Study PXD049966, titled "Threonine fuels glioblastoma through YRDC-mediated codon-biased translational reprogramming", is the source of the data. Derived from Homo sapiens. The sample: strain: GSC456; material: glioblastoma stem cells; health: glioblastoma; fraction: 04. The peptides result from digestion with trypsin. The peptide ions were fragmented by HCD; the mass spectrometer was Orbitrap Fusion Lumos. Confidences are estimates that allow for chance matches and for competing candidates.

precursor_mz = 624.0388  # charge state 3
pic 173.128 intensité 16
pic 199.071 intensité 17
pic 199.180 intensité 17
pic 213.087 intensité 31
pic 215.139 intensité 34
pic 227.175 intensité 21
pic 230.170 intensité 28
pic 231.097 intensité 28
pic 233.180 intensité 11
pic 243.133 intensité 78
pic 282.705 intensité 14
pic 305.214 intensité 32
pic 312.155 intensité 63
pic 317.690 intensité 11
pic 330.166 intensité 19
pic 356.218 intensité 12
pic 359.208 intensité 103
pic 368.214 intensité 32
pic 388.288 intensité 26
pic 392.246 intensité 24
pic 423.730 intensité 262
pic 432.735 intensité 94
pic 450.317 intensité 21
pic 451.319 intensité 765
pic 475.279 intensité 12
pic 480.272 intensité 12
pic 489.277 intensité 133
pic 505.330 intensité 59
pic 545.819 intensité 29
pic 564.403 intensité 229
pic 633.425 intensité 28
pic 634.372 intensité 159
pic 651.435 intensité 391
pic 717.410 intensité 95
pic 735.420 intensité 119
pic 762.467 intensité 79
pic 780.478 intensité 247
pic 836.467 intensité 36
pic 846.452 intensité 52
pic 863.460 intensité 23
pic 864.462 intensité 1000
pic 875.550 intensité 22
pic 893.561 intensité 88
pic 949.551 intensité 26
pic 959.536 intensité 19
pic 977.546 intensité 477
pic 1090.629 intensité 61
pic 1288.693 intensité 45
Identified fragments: y1 at 451.319 | y2 at 564.403 | y2 2+ at 282.705 | y3 at 651.435 | y4 at 780.478 | y5 at 893.561 | b1 at 392.246 | b2 at 505.330 | b3 at 634.372 | b4 at 735.420 | b5 at 864.462 | b6 at 977.546 | b7 at 1090.629 | y3-H2O at 633.425 | y4-H2O at 762.467 | y5-H2O at 875.550 | b4-H2O at 717.410 | b5-H2O at 846.452 | b6-H2O at 959.536 | b9-H2O at 1288.693 | a5 at 836.467 | a6 at 949.551 | int. IL-CO at 199.180 | int. ET-H2O at 213.087 | int. LE-CO at 215.139 | int. IL at 227.175 | int. ET at 231.097 | int. LE at 243.133 | int. LES-H2O at 312.155 | int. LES at 330.166 | int. EIL at 356.218 | cleaved tag at 305.214
Likeliest peptide: (tmtpro)-SLETEILESLK(tmtpro)
Match confidence: confident
Share of listed intensity explained: 84%
Backbone bonds with an ion: 10 of 10
Taxon: Homo sapiens
Residues the ladder does not order: none